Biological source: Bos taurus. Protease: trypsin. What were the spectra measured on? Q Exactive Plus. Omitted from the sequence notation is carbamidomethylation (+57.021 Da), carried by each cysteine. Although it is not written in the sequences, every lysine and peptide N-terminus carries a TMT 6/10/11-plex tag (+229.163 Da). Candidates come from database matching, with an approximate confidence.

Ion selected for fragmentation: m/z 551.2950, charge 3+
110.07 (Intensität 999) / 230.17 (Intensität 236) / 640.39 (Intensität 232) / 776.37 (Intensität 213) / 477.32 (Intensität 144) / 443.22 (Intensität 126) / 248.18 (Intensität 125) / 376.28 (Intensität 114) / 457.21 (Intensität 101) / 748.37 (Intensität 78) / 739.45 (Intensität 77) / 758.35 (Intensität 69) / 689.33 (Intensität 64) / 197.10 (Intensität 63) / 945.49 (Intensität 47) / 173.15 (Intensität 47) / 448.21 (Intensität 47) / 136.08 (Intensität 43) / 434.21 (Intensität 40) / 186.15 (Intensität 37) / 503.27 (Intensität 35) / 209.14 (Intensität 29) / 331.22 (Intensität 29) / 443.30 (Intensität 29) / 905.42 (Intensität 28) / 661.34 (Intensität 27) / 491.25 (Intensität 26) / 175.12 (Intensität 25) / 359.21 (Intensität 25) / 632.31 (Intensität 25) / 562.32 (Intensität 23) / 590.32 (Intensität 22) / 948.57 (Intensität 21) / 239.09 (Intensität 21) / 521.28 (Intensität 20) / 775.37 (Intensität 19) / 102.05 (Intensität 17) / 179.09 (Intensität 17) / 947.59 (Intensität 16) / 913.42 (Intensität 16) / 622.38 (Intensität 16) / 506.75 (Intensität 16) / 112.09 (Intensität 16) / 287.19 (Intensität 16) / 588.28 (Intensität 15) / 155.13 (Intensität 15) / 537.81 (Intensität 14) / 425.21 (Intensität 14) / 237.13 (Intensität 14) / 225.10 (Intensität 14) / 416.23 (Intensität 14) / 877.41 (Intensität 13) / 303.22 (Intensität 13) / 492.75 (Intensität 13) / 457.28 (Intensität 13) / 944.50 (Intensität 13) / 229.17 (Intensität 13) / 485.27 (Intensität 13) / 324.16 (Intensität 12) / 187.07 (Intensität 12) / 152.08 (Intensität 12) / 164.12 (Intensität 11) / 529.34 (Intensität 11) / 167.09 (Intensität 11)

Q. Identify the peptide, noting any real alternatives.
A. EGSQ(deam)GSHVYTK (confidence 99%)

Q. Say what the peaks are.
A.
  102.05 immonium E
  110.07 immonium H
  136.08 immonium Y
  187.07 Q(deam)G internal
  197.10 SH-28 internal
  209.14 HV-28 internal
  225.10 SH internal
  230.17 whole tag
  237.13 HV internal
  324.16 SHV internal
  331.22 a1
  359.21 b1
  376.28 y1
  416.23 b2
  448.21 b7-18^2+
  457.21 b7^2+
  477.32 y2
  503.27 b3
  506.75 b8^2+
  588.28 b9^2+
  622.38 y3-18
  632.31 b4
  640.39 y3
  689.33 b5
  739.45 y4
  748.37 a6
  758.35 b6-18
  776.37 b6
  913.42 b7

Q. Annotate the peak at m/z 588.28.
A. The peak at m/z 588.28 is the ion b9^2+, which here means the first 9 residues (EGSQGSHVY), charge 2+.

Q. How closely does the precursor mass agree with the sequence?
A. Taking 551.2946 as the calculated m/z, the error equals +0.8 ppm.

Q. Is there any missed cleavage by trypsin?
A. None.

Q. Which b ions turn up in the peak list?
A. b1, b2, b3, b4, b5, b6, b7, b8 and b9.